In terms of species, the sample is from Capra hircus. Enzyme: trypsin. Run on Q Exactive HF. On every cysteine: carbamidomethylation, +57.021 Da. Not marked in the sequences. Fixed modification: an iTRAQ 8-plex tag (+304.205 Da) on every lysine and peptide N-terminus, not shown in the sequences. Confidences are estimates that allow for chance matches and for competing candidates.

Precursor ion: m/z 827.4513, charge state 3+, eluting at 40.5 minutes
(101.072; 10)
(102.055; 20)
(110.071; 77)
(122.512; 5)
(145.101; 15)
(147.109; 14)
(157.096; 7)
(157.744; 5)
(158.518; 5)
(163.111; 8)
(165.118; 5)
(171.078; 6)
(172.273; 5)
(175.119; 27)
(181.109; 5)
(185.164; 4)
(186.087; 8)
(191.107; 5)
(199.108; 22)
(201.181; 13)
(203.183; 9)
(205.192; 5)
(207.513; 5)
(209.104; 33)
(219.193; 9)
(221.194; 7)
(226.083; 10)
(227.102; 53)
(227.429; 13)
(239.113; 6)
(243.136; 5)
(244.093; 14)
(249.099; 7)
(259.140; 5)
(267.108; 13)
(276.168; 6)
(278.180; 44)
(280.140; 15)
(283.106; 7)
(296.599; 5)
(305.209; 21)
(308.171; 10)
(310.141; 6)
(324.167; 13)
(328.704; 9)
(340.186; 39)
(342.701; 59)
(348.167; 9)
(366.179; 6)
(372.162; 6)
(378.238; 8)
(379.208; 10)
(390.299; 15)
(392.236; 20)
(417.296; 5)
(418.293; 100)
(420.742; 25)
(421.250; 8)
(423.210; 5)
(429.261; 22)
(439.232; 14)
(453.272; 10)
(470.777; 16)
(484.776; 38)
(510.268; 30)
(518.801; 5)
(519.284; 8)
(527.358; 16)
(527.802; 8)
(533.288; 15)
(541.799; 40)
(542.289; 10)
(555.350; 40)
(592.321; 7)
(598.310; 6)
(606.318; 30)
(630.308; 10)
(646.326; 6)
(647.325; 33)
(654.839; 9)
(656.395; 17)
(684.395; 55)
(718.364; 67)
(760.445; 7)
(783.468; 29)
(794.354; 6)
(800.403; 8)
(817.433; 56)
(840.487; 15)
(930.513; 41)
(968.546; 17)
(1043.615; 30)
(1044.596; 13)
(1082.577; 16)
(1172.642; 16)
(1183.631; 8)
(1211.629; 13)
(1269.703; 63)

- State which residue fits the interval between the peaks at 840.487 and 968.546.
  The difference is 128.059, which corresponds to glutamine (Q), residue mass 128.059.

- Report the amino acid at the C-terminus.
  Arginine (R)

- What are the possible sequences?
  IHEVGQNEPELLVAHAYTR, 90%

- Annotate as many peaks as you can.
  418.293: b1
110.071: immonium H
718.364: y6
1269.703: y11
342.701: b3²⁺
817.433: y7
684.395: b3
227.102: int(EP)
278.180: b2²⁺
930.513: y8
541.799: b7²⁺
555.350: b2
340.186: int(PEL)
484.776: b6²⁺
209.104: int(AH)
647.325: y5
606.318: b8²⁺
510.268: y4
1043.615: y9
783.468: b4
175.119: y1
420.742: b5²⁺
199.108: int(EP-CO)
305.209: cleaved tag
102.055: immonium E
392.236: b4²⁺
968.546: b6
656.395: a3
1082.577: b7
527.358: a2
1172.642: y10
390.299: a1
280.140: int(AHA)
533.288: b7-NH3²⁺
840.487: b5
439.232: y3
244.093: int(NE)
267.108: int(HE)
1211.629: b8
324.167: y5²⁺
308.171: int(VAH)
379.208: int(VAHA)
630.308: y5-NH3
226.083: int(NE-H2O)
101.072: immonium Q
453.272: int(PELL)
348.167: int(HEV-H2O)
654.839: b9²⁺
1183.631: a8
186.087: int(GQ)
800.403: y7-NH3
157.096: int(VG)
249.099: int(HE-H2O)
239.113: int(HE-CO)
366.179: int(HEV)
276.168: y2
646.326: b9-NH3²⁺
181.109: int(AH-CO)
259.140: y2-NH3

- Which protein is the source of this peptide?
  Heme oxygenase 1 (A0A8C2RHU8), residues 224 to 242; number of other genes with the same peptide: 4.